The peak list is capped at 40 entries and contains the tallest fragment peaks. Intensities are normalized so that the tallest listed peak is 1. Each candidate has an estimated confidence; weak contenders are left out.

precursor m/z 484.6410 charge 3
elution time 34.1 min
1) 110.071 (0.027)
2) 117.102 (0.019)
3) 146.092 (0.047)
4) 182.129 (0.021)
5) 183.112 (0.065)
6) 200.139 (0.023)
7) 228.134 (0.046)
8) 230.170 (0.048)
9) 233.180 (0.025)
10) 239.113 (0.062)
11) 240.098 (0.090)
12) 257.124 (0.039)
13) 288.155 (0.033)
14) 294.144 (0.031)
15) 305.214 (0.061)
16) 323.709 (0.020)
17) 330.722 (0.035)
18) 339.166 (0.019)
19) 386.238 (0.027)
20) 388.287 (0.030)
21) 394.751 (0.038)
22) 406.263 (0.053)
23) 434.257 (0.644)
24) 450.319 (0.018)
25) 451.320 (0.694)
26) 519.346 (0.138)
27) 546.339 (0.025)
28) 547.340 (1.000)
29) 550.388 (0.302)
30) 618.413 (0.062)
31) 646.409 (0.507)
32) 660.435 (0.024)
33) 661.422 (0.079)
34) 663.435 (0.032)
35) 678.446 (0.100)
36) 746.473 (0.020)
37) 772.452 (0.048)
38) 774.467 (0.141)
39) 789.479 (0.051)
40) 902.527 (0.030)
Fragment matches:
451.320  y1
550.388  y2
678.446  y3
434.257  b1
547.340  b2
646.409  b3
774.467  b4
902.527  b5
660.435  y3-H2O
661.422  y3-NH3
789.479  y4-NH3
406.263  a1
519.346  a2
618.413  a3
746.473  a4
200.139  int. VQ-CO
228.134  int. VQ
257.124  int. QQ
305.214  whole tag
Call: (+304.21)-EIVQQVK(+304.21)
Certainty: 99%
Formula: C53[13C]14H116N12[15N]4O18
Theoretical neutral mass: 1450.9005 Da
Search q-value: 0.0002
From protein: Insulin-like growth factor 2 mRNA-binding protein 2 (IGF2BP2, Q9Y6M1)
Taxon: Homo sapiens
Order not shown by the fragments: none

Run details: The sample analysed here came from Homo sapiens. Conditions of this sample: material: cells. Peptides were generated by digestion with trypsin. Spectra were acquired by HCD fragmentation.